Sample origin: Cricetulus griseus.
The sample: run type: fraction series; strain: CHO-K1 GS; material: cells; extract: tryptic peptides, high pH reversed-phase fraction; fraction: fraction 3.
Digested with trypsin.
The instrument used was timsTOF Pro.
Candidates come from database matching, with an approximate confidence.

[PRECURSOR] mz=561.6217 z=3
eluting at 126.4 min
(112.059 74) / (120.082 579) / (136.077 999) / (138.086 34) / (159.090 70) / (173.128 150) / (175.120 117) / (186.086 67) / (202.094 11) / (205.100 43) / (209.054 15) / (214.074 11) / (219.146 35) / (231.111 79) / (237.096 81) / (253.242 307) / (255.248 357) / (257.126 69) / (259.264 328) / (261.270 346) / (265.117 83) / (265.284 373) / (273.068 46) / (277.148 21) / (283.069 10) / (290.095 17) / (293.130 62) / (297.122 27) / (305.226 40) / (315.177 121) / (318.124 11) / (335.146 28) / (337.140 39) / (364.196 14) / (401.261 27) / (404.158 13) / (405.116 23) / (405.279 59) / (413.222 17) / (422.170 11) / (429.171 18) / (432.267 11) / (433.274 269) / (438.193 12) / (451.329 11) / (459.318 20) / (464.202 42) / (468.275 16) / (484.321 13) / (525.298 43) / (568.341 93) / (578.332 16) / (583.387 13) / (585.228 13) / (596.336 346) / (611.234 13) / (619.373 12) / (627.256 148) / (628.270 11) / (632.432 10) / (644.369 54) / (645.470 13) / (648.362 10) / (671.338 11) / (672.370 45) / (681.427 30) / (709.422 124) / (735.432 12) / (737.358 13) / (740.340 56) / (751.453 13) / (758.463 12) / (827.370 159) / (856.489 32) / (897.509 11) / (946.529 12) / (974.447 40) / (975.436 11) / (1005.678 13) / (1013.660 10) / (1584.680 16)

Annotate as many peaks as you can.
y1 175.120 | y2 335.146 | y4 627.256 | y5 740.340 | y6 827.370 | y7 974.447 | b1 433.274 | b2 596.336 | b3 709.422 | b4 856.489 | y2-17 318.124 | b2-18 578.332 | a1 405.279 | a2 568.341 | a3 681.427 | imm(F) 120.082 | imm(Y) 136.077

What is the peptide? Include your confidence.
{"(+304.21)-QYLFSLYEC(+57.02)R": "high"}

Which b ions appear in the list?
b1, b2, b3 and b4.